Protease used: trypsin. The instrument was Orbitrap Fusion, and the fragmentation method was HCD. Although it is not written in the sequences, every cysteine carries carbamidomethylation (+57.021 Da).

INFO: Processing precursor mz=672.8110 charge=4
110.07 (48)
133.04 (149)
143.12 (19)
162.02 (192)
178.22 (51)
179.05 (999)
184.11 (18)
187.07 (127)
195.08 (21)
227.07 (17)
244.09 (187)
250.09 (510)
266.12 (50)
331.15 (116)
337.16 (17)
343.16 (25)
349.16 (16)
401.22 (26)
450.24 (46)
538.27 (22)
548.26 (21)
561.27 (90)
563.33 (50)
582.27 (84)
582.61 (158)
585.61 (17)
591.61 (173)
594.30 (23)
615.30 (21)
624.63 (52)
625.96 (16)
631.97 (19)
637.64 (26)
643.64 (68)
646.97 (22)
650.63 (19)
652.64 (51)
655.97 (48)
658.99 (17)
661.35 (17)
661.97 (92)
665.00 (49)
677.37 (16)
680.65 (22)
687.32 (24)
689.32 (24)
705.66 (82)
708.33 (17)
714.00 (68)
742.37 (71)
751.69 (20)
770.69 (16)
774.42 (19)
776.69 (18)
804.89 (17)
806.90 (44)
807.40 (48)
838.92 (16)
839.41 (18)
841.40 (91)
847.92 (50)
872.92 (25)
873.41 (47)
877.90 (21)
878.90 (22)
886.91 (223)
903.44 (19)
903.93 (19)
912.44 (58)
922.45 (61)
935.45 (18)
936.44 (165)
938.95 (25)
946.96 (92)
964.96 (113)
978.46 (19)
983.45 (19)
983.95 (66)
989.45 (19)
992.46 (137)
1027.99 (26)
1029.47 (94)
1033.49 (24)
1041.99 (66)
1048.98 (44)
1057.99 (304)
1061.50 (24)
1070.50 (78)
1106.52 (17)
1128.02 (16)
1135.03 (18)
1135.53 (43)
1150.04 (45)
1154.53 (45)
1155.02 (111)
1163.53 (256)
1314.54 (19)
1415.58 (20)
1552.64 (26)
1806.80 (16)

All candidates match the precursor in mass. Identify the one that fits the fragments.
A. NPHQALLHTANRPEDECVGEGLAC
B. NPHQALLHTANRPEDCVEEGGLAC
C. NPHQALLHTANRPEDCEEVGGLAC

NPHQALLHTANRPEDECVGEGLAC, candidate A.

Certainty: confident
Annotation: 179.05 is y1, 250.09 is y2, 1163.53 is b21(2+), 244.09 is GEG internal, 133.04 is immonium C(cam), 992.46 is b17(2+), 187.07 is GE internal, 331.15 is b3-H2O, 1155.02 is b21-NH3(2+), 661.97 is b17(3+), 1070.50 is b19(2+), 714.00 is b19(3+), 1041.99 is b18(2+), 983.95 is b17-NH3(2+), 912.44 is b16(2+), 266.12 is b5-NH3(2+), 847.92 is b15(2+), 110.07 is immonium H, 450.24 is HQAL internal, 1154.53 is b21-H2O(2+), 1135.53 is b20(2+) M+1, 343.16 is VGEG internal, 1061.50 is b19-H2O(2+), 687.32 is y7-H2O, 1033.49 is b18-NH3(2+), 195.08 is b2-NH3, 548.26 is b5, 903.93 is b16-NH3(2+), 903.44 is b16-H2O(2+), 983.45 is b17-H2O(2+), 774.42 is b7, 1135.03 is b20(2+), 184.11 is a2, 839.41 is b15-NH3(2+), 337.16 is HQA internal, 661.35 is b6, 1106.52 is y20(2+), 838.92 is b15-H2O(2+), 677.37 is b12(2+), 349.16 is b3